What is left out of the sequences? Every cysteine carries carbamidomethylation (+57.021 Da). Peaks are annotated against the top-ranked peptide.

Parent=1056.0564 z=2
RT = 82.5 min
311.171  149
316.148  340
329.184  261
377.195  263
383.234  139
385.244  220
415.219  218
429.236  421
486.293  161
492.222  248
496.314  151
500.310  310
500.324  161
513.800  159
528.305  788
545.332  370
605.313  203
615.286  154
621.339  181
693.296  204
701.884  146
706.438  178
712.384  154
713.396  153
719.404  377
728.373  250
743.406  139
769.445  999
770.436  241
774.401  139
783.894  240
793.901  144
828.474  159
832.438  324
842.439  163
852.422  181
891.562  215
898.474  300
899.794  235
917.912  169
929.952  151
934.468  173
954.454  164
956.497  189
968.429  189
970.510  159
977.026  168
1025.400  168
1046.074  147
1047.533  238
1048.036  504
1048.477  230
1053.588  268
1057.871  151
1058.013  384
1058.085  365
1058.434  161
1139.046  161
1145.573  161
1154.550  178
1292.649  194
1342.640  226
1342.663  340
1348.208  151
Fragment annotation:
* 377.195 = y3
* 492.222 = y4
* 605.313 = y5
* 832.438 = y7
* 1342.663 = y12
* 728.373 = y13^2
* 898.474 = y16^2
* 316.148 = b3
* 429.236 = b4
* 528.305 = b5
* 769.445 = b7
* 783.894 = y14-NH3^2
* 500.310 = a5
* 1047.533 = precursor-NH3^2
* 311.171 = internal QLS-H2O
* 329.184 = internal QLS
* 1048.036 = precursor-NH3^2 13C
Possible sequences:
1. SIDLVQLSTNAHNLIDMAR: 99%
Molecular formula: C89H151N27O30S
Calculated monoisotopic mass: 2110.0841 Da
Intensity explained: 41%
Precursor neutral mass: 2110.098 Da

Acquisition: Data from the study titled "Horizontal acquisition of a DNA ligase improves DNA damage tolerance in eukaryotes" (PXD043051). Species sampled: Adineta vaga. Sample details: material: whole animal soluble protein extract. Protease: trypsin. The experiment used timsTOF Pro as its mass spectrometer.